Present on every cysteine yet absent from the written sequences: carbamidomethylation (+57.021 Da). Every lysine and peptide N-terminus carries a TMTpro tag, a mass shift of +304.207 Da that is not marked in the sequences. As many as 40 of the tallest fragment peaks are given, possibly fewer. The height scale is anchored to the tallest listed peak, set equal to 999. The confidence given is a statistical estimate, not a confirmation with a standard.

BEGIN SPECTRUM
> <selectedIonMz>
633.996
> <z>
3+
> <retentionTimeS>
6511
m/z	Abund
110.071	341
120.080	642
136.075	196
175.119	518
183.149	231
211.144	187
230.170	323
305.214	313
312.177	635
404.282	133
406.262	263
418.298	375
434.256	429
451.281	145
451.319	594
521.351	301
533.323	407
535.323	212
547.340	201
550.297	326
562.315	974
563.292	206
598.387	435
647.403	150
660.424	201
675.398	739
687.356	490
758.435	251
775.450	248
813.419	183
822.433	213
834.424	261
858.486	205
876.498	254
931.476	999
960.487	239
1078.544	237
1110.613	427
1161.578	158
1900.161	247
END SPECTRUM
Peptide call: EQLM[Oxidation]FPFHFLDR, 0.99
Modifications: oxidation on M4; Molecular formula: C83[13C]7H131N19[15N]2O22S; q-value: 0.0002; Neutral mass: 1898.966 Da; Stretches of unproven order: F9-D11
Peaks accounted for: {"110.071": "H immonium", "120.080": "F immonium", "175.119": "y1", "305.214": "cleaved tag", "406.262": "a1", "434.256": "b1", "550.297": "y4", "562.315": "b2", "647.403": "a3", "675.398": "b3", "687.356": "y5", "758.435": "b4-CH4SO", "822.433": "b4", "834.424": "y6", "931.476": "y7", "1078.544": "y8", "1161.578": "y9-CH4SO"}

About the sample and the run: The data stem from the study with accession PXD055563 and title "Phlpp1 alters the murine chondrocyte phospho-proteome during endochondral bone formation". In terms of species, the sample is from Mus musculus. Sample conditions: material: chondrocytes; extract: total protein (unenriched); fraction: 12. The sample was digested using trypsin. The spectra were recorded on Orbitrap Fusion Lumos.